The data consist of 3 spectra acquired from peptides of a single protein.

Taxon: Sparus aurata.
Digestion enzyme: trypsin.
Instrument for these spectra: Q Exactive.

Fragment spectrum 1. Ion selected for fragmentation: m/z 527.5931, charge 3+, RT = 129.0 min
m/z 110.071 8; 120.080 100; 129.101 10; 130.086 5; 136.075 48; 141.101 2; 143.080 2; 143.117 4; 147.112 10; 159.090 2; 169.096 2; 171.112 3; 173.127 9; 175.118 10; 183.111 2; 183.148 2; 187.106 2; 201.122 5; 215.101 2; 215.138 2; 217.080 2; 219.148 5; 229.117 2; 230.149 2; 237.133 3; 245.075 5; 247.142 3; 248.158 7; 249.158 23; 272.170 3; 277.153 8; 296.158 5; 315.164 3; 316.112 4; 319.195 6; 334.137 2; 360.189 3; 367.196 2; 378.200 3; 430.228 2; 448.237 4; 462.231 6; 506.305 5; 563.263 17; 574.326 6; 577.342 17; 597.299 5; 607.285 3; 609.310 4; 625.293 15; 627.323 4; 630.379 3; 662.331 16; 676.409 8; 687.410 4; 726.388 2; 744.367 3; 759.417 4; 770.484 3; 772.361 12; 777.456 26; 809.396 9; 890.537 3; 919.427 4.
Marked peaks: 120.080 is F immonium | 129.101 is y1-H2O | 130.086 is y1-NH3 | 136.075 is Y immonium | 147.112 is y1 | 169.096 is b2-NH3 | 187.106 is internal-VD-CO | 215.101 is internal-VD | 217.080 is internal-DE-CO | 219.148 is internal-FV-CO | 230.149 is y2-H2O | 245.075 is internal-DE | 247.142 is internal-FV | 248.158 is y2 | 315.164 is b3 | 316.112 is internal-DEA | 319.195 is y3 | 334.137 is internal-GEF | 430.228 is y4-H2O | 448.237 is y4 | 462.231 is b4 | 563.263 is y5 | 597.299 is a5 | 607.285 is b5-H2O | 625.293 is b5 | 662.331 is y6 | 744.367 is a6 | 772.361 is b6 | 809.396 is y7 | 919.427 is b7
Match: KGEFYFFVDEATK - 99%

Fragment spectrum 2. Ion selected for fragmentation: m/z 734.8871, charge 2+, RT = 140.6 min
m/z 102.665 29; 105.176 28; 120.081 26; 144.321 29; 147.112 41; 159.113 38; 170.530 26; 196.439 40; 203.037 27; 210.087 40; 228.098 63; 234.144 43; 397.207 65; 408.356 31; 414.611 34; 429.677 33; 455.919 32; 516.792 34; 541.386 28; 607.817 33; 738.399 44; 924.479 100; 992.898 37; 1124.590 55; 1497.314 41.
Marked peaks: 147.112 is y1 | 228.098 is b3-H2O | 234.144 is y2 | 397.207 is y3 | 738.399 is y6 | 924.479 is y7 | 1124.590 is y9
Match: GTSVSLWDLLYSK - 99%

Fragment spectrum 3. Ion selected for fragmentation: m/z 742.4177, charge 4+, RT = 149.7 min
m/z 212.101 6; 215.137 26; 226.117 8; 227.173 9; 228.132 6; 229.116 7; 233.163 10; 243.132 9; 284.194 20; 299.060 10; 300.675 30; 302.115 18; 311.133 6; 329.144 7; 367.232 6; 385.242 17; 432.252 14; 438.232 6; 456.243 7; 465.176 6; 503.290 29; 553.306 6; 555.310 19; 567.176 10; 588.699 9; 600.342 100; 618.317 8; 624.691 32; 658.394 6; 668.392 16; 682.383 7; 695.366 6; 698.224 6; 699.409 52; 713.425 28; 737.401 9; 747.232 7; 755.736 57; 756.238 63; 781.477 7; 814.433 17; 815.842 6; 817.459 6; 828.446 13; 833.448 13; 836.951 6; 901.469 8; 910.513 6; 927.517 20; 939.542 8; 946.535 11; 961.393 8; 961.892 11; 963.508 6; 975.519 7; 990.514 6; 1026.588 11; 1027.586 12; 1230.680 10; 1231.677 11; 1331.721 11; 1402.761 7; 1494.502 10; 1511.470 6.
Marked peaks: 284.194 is b3 | 311.133 is internal-EAQ-H2O | 329.144 is internal-EAQ | 367.232 is b4-H2O | 385.242 is b4 | 456.243 is internal-PGTSL | 503.290 is y4 | 553.306 is internal-PVNNK | 555.310 is internal-PGTSLV | 682.383 is y6-NH3 | 699.409 is y6 | 737.401 is y14²⁺ | 814.433 is y7 | 836.951 is y16²⁺ | 901.469 is y17²⁺ | 927.517 is y8 | 939.542 is b10 | 1026.588 is y9 | 1027.586 is y9 isotope | 1230.680 is y11 | 1231.677 is y11 isotope | 1331.721 is y12 | 1402.761 is y13
Match: GLLTPGTSLVLLEAQAATGFVIDPVNNKK - 98%

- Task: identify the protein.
  Epiplakin 1 (EPPK1, A0A671YTV5).